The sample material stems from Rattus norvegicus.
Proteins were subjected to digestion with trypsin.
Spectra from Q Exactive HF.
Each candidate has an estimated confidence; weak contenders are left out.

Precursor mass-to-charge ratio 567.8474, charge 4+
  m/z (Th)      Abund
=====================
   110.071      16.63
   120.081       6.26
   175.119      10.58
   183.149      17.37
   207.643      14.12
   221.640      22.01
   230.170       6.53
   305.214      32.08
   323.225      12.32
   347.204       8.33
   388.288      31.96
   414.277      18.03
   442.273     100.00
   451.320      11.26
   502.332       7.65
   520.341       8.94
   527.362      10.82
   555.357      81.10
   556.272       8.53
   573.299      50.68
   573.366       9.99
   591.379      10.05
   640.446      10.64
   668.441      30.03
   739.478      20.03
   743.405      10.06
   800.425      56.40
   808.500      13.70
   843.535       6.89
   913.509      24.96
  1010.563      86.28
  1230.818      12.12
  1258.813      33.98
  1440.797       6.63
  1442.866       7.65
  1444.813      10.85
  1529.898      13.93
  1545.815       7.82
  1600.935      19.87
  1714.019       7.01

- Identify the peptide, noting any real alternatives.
  (tmtpro)-HLLASK(tmtpro)PLGGLPETAR [secure, 99%]

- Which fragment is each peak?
  175.119 [y1 +R]; 347.204 [y3 +TA]; 573.299 [y5 +PE]; 743.405 [y7 +GL]; 800.425 [y8 +G]; 913.509 [y9 +L]; 1010.563 [y10 +P]; 1442.866 [y11 +K(tmtpro)]; 1529.898 [y12 +S]; 1600.935 [y13 +A]; 1714.019 [y14 +L]; 442.273 [b1 +(tmtpro)-H]; 221.640 [b1++]; 555.357 [b2 +L]; 668.441 [b3 +L]; 739.478 [b4 +A]; 1258.813 [b6 +SK(tmtpro)]; 556.272 [y5-NH3]; 808.500 [b5-H2O]; 414.277 [a1]; 527.362 [a2]; 640.446 [a3]; 1230.818 [a6]; 502.332 [int(SK(tmtpro)-H2O)]; 520.341 [int(SK(tmtpro))]; 573.366 [int(ASK(tmtpro)-H2O)]; 591.379 [int(ASK(tmtpro))]; 110.071 [Imm-H]; 305.214 [whole tag]